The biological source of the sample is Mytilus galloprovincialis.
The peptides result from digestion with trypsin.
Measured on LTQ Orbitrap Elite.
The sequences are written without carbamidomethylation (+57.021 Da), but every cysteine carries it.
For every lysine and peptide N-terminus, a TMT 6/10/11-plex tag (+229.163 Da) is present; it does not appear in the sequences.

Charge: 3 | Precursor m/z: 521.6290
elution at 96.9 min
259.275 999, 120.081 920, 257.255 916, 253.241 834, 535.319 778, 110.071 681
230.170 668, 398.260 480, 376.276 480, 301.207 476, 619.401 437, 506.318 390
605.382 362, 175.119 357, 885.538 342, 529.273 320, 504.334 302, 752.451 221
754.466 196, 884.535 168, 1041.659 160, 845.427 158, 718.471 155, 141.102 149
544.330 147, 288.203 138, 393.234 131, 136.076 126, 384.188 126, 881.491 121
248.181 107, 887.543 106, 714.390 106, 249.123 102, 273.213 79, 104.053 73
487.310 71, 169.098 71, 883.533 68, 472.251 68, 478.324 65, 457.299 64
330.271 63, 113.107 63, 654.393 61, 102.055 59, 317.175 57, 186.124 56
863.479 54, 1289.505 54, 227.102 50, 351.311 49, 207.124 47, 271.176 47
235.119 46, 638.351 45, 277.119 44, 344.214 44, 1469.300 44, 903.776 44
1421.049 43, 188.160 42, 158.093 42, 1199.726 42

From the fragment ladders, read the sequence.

Precursor m/z = 521.6290, charge = 3+, neutral mass = 1561.865 Da.

y ions: C-terminus first, starting mass water plus a proton (19.018):
y1 376.276: +357.258 = K(+229.16)
y2 504.334: +128.058 = Q
y3 605.382: +101.048 = T
y4 752.451: +147.069 = F
y5 881.491: +129.040 = E
From the last y ion up to MH+: 681.38 = a stretch that the mass alone does not identify

Series: b; read from: N-terminus; start: a proton (1.007):
b1 301.207: +300.200 = A with the terminal +229.16
b2 398.260: +97.053 = P
b3 535.319: +137.059 = H

Joining the ladders at b 535.319 and y 881.491: 147.07 = F

The peptide assignment is APHFEFTQK, for which the calculated mass is 1561.866 Da.

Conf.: 99%
Annotated peaks:
ion	m/z
immonium E	102.055
immonium H	110.071
immonium F	120.081
whole tag	230.170
a1	273.213
b1	301.207
y1	376.276
b2	398.260
y2-NH3	487.310
y2	504.334
b3	535.319
y3	605.382
y4	752.451
y5-H2O	863.479
y5	881.491